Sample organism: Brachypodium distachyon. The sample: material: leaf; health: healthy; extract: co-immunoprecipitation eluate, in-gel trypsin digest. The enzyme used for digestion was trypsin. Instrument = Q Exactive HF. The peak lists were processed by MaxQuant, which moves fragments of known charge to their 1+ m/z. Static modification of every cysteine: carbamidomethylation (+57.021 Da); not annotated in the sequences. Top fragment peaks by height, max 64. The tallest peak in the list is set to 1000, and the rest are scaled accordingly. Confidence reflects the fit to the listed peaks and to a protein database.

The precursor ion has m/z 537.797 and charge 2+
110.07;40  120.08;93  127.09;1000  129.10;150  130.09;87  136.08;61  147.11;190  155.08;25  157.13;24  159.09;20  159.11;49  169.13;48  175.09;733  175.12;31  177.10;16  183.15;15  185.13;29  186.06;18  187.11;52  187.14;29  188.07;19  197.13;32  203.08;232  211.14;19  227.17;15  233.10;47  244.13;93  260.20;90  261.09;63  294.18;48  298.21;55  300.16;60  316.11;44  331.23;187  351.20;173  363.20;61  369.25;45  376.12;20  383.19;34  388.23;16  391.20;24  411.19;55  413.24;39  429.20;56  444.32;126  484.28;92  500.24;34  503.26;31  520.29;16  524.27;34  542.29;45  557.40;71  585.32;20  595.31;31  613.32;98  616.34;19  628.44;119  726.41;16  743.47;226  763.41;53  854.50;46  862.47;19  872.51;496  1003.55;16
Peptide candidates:
1) AMEDALLAIK, high, 99%
Modifications: none
Monoisotopic mass: 1073.5791 Da
Intensity explained: 56%
Bond coverage: 9 of 9
Organism: Brachypodium distachyon
Observed mass: 1073.579 Da
Residues whose order the peaks leave open: none
Fragment assignments: 147.11 = y1, 260.20 = y2, 331.23 = y3, 444.32 = y4, 557.40 = y5, 628.44 = y6, 743.47 = y7, 872.51 = y8, 1003.55 = y9, 203.08 = b2, 129.10 = y1-H2O, 130.09 = y1-NH3, 854.50 = y8-H2O, 175.09 = a2, 157.13 = internal AL-CO, 185.13 = internal AL, 227.17 = internal LL, 233.10 = internal ME-CO, 261.09 = internal ME, 298.21 = internal ALL, 300.16 = internal DAL, 316.11 = internal EDA, 369.25 = internal ALLA, 376.12 = internal MED, 413.24 = internal DALL, 429.20 = internal EDAL